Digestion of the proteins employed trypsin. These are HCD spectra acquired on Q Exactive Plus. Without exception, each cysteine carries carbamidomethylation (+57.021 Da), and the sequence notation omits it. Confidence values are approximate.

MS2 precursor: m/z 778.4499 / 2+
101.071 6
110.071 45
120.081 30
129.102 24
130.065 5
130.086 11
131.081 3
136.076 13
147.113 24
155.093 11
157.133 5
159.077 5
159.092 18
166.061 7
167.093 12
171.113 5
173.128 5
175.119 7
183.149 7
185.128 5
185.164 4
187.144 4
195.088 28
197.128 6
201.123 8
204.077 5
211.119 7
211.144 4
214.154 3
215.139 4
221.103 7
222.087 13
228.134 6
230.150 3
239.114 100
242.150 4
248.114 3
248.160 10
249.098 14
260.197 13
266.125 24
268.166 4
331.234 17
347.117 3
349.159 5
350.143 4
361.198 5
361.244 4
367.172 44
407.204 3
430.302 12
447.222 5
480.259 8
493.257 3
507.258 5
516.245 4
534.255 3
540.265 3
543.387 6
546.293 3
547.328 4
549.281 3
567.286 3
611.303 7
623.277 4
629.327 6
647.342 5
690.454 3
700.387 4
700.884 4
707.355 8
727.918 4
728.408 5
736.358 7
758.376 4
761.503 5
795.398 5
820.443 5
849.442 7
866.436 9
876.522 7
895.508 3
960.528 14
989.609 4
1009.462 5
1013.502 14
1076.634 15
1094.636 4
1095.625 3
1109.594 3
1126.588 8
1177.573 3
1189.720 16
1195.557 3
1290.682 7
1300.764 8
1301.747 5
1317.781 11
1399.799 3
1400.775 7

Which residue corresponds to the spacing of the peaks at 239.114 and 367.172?
The interval measures 128.058 and matches glutamine (Q), residue mass 128.059.

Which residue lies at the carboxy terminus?
Lysine [K].

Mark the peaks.
immonium Q 101.071
immonium H 110.071
immonium F 120.081
y1-H2O 129.102
y1-NH3 130.086
y1 147.113
internal-AL-CO 157.133
internal-VA 171.113
internal-LS-CO 173.128
internal-AL 185.128
internal-LS 201.123
a2 211.119
internal-QL-CO 214.154
b2-H2O 221.103
b2 239.114
internal-QL 242.150
y2 260.197
internal-HQ 266.125
y3 331.234
b3-H2O 349.159
b3-NH3 350.143
b3 367.172
y4 430.302
internal-LDAF 447.222
b4 480.259
b9 2+ 507.258
y5 543.387
b5-H2O 549.281
b5 567.286
y6 690.454
y13 2+ 727.918
b7 795.398
b8 866.436
y8 876.522
y9 989.609
b9 1013.502
y10 1076.634
b10 1126.588
y11 1189.720
y12 1317.781

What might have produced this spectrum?
THQLSLDAFLVALK, 0.99

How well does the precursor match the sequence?
Calculated m/z 778.4458 implies an error of +5.3 ppm.

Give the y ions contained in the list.
y1, y2, y3, y4, y5, y6, y8, y9, y10, y11, y12 and y13.